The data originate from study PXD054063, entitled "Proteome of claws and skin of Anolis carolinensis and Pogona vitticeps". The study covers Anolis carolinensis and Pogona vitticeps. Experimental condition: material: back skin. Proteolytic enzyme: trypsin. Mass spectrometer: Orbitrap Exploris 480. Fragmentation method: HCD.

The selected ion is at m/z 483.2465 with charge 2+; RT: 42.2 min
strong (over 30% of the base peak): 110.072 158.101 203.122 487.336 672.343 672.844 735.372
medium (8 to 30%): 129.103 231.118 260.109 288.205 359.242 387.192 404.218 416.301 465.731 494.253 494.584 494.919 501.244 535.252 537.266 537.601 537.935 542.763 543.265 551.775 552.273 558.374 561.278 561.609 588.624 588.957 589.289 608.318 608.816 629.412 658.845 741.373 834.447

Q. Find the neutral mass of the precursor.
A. 964.478 Da [(m/z − 1.00728) × 2].

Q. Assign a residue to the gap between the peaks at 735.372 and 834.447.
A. That is a gap of 99.075, so it matches valine (V) (residue mass 99.068).

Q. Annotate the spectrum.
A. y1-H2O at 129.103, a2 at 203.122, b2 at 231.118, y3-NH3 at 387.192, y3 at 404.218, y4 at 535.252, y6 at 735.372, y7 at 834.447

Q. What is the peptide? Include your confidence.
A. MVSLMQEK (confidence 95%)

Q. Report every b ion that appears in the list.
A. b2.

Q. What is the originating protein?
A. Myosin heavy chain 4 (LOC107982410, L7N035, Anolis carolinensis), residues 878 to 885; it is shared, with other genes numbering 2.

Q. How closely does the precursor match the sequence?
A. The deviation from the calculated m/z of 483.2434 is +6.5 ppm.

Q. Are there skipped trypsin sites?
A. Zero missed sites.